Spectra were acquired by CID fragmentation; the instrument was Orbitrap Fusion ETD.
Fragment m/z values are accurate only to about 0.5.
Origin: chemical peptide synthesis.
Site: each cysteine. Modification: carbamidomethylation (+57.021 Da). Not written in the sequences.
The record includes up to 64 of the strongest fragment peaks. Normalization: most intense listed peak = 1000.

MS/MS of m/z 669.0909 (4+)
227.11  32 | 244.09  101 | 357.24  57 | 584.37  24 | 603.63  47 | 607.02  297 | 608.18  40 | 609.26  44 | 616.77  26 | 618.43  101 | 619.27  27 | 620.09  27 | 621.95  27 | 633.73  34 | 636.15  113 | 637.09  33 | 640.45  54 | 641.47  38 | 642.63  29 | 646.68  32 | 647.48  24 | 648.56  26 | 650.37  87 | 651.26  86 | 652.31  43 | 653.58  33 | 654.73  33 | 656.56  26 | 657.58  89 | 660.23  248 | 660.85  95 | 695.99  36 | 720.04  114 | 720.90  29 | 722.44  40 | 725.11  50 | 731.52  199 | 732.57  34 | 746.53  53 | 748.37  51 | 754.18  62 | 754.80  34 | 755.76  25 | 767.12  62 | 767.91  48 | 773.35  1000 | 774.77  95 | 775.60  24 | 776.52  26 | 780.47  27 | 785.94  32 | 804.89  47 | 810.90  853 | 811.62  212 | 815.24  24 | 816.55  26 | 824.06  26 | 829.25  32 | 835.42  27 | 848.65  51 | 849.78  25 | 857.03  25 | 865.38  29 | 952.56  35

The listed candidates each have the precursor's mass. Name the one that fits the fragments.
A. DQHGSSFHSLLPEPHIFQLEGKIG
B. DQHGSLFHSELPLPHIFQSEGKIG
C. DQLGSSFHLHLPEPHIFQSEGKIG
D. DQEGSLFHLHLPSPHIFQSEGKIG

(C)
The b and y ions that match come to 11 for A, 13 for B, 20 for C and 17 for D.

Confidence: 99%
Annotated peaks: y21+++ (773.35); y22+++ (810.90); y11++ (607.02); b13++ (731.52); y13++ (720.04); b2+ (244.09); b11++ (618.43); y8+ (865.38); y14++ (776.52)